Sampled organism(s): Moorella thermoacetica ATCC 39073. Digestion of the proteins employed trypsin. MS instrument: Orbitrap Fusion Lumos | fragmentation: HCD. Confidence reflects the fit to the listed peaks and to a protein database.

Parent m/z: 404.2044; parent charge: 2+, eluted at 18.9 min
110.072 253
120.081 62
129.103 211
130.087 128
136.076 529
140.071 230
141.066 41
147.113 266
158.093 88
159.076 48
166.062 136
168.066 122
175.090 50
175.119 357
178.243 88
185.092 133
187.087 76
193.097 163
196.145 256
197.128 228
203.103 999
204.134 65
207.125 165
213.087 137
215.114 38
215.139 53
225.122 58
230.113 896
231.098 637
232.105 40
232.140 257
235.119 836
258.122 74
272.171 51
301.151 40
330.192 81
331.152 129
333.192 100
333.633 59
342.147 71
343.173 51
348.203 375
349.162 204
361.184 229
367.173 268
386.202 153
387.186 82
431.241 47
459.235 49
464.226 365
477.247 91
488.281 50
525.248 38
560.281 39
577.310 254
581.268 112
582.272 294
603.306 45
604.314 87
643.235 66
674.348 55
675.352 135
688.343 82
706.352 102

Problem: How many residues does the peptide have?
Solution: Peptide length = 7 residues.

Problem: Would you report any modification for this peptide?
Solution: No, none.

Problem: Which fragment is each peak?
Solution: y2 +PN (230.113); y3 +H (367.173); y4 +P (464.226); y5 +L (577.310); y6 +E (706.352); b2 +TE (231.098); b6 (675.352); y3-H2O (349.162); y6-H2O (688.343); b2-H2O (213.087); b5-H2O (560.281); a2 (203.103); int LPH (348.203); int ELPH (477.247); immonium H (110.072)

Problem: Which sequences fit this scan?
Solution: {"TELPHPN": "very high"}

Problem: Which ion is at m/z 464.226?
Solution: Ion: y4. m/z: 464.226. Corresponds to the last 4 residues (PHPN), charge 1+.

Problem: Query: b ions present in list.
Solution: b2 and b6.

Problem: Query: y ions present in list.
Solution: y2, y3, y4, y5 and y6.